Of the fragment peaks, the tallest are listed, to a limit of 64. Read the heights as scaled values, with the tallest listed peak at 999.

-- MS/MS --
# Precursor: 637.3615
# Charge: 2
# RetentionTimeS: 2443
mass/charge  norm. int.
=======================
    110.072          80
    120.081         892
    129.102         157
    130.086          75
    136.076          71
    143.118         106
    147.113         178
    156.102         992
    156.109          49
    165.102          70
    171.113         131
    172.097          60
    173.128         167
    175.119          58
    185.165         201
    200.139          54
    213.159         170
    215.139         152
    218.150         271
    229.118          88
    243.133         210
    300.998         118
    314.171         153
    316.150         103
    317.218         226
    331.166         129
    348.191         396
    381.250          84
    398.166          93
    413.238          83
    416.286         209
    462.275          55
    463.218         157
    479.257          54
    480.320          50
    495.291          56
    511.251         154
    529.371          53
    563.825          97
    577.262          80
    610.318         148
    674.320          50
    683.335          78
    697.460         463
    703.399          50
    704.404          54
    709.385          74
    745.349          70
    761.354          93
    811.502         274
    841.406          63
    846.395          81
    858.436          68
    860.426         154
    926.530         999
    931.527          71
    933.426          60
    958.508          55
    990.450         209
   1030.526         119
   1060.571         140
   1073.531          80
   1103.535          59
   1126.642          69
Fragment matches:
- 147.113: y1 +K
- 218.150: y2 +A
- 317.218: y3 +V
- 416.286: y4 +V
- 529.371: y5 +I
- 697.460: y7 +PA
- 811.502: y8 +N
- 926.530: y9 +D
- 1126.642: y10 +K[+72.0211]
- 563.825: y10++
- 348.191: b2 +FK[+72.0211]
- 463.218: b3 +D
- 577.262: b4 +N
- 674.320: b5 +P
- 745.349: b6 +A
- 858.436: b7 +I
- 479.257: b8++ +V
- 129.102: y1-H2O
- 130.086: y1-NH3
- 200.139: y2-H2O
- 331.166: b2-NH3
- 841.406: b7-NH3
- 143.118: internal-VA-CO
- 171.113: internal-VA
- 185.165: internal-IV-CO
- 213.159: internal-IV
- 316.150: internal-K[+72.0211]D
- 381.250: internal-PAIV
- 398.166: internal-DNPA
- 480.320: internal-PAIVV
- 120.081: imm(F)
Best match: FK[+72.0211]DNPAIVVAK
Confidence: very likely
Modifications: lactylation on K2 | Theoretical neutral mass: 1272.7078 Da | Precursor mass error: +0.5 ppm | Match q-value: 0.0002 | Protein match: Protein disulfide-isomerase (LOC113202737, A0A6J1RV84) | Location: 413-423 | Measured neutral mass: 1272.708 Da | Order not shown by the fragments: none

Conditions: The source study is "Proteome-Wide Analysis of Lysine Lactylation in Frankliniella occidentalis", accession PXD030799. The sample was prepared from Frankliniella sp. BIOUG14947-G11. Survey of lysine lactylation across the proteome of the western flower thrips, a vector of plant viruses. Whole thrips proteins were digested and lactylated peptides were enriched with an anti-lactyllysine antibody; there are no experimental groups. Sample conditions: material: whole insect; extract: anti-lactyllysine immunoaffinity enrichment. The enzyme used for digestion was trypsin. The instrument in this experiment was Q Exactive HF; ions were fragmented by HCD.